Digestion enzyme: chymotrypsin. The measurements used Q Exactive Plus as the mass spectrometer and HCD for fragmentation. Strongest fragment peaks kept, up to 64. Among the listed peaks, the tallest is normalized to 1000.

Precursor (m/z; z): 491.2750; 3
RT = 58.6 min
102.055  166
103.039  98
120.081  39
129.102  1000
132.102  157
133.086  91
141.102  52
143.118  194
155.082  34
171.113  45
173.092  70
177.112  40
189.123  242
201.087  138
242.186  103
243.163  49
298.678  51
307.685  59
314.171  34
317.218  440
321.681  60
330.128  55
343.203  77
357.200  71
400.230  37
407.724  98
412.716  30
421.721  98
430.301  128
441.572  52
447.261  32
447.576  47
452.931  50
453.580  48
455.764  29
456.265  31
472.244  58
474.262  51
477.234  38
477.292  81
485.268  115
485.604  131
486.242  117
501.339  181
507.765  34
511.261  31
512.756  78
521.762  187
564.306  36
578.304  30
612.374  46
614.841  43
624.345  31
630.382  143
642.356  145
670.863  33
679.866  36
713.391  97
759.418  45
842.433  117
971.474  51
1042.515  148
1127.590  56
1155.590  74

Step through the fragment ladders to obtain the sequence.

The precursor at m/z 491.2750 with charge 3+ has a neutral mass of 1470.803 Da.

y-ion ladder, read starting at the C-terminus, from H2O plus a proton (19.018):
y1 132.102: +113.084 = L/I
y2 189.123: +57.021 = G
y3 317.218: +128.095 = K
y4 430.301: +113.083 = L/I
y5 501.339: +71.038 = A
y6 630.382: +129.043 = E
y7 759.418: +129.036 = E
From the last y ion to the intact peptide (MH+): 712.39 = a gap, not read here

b ladder, starting at 1.007 for a proton, read from the N-terminus:
b? 400.230: +399.223 = a gap, not read here
b? 642.356: +242.126 = a gap consistent with E + L/I, or K + N
b? 713.391: +71.035 = A
b? 842.433: +129.042 = E
b? 971.474: +129.041 = E
b? 1042.515: +71.041 = A
b? 1155.590: +113.075 = L/I
MH+ less water exceeds the last b ion by 298.21, corresponding to a gap, not read here

From these steps alone: (399.223 Da)(242.126 Da)AEEALKGL. L = Leu or Ile.

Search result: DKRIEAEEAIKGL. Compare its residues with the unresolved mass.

399.223 Da is DKR, whose residues add up to 399.223.
242.126 Da is IE, whose residues add up to 242.127.
Total: 1470.804 Da calculated, 1470.803 Da from the precursor.

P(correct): 0.98
Annotated peaks: immonium E 102.055; y1 132.102; y2-H2O 171.113; internal EA-CO 173.092; y2 189.123; internal EA 201.087; internal IK 242.186; internal IEA 314.171; y3 317.218; b5²⁺ 321.681; internal EAE 330.128; b6²⁺ 357.200; b3 400.230; b7-H2O²⁺ 412.716; b7²⁺ 421.721; y4 430.301; y12³⁺ 452.931; b8-H2O²⁺ 477.234; precursor-H2O³⁺ 485.268; precursor-NH3³⁺ 485.604; b8²⁺ 486.242; y5 501.339; b9-H2O²⁺ 512.756; b9²⁺ 521.762; b10²⁺ 578.304; y6-H2O 612.374; y11²⁺ 614.841; b5-H2O 624.345; y6 630.382; b5 642.356; b12²⁺ 670.863; b6 713.391; y7 759.418; b7 842.433; b8 971.474; b9 1042.515; b10 1155.590